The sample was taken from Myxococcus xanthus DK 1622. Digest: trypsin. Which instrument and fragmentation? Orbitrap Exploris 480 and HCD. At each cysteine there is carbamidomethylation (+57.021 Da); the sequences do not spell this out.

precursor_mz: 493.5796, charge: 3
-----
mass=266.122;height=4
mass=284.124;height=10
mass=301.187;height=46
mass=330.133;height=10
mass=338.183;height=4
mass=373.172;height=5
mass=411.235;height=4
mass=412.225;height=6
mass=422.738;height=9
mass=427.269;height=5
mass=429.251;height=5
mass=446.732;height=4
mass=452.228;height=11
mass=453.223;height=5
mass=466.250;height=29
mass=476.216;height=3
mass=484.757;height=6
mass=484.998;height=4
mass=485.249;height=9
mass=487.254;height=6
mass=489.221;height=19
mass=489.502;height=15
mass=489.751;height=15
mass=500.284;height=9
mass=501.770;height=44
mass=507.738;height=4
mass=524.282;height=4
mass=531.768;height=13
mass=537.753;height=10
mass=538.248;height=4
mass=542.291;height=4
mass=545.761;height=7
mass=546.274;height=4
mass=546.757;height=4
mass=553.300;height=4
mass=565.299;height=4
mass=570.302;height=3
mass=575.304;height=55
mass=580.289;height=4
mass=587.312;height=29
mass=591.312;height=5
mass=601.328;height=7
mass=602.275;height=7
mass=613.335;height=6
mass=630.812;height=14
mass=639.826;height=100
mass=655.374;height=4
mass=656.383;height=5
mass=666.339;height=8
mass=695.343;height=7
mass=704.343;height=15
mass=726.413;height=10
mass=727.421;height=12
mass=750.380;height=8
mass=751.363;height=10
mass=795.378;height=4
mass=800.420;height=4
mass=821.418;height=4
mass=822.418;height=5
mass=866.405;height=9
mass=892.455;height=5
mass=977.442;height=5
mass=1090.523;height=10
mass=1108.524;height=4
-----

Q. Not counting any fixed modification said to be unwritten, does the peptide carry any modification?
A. None to report.

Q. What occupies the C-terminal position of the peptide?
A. Arginine, symbol R.

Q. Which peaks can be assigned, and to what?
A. 601.328 y5 | 422.738 y7++ | 466.250 y8++ | 501.770 y9++ | 575.304 y10++ | 639.826 y11++ | 704.343 y12++ | 330.133 b3 | 602.275 b11++ | 487.254 y4-NH3 | 630.812 y11-H2O++ | 695.343 y12-H2O++

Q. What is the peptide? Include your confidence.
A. AEEFASSRPEVTR
Probability: 99%
Other candidates: nothing close
Further peaks fit a co-eluting peptide: LKGQIDAYSAQPGK [z=3] - 301.187 y3 | 427.269 b4 | 500.284 y5 | 587.312 y6 | 655.374 b6 | 726.413 b7 | 750.380 y7 | 821.418 y8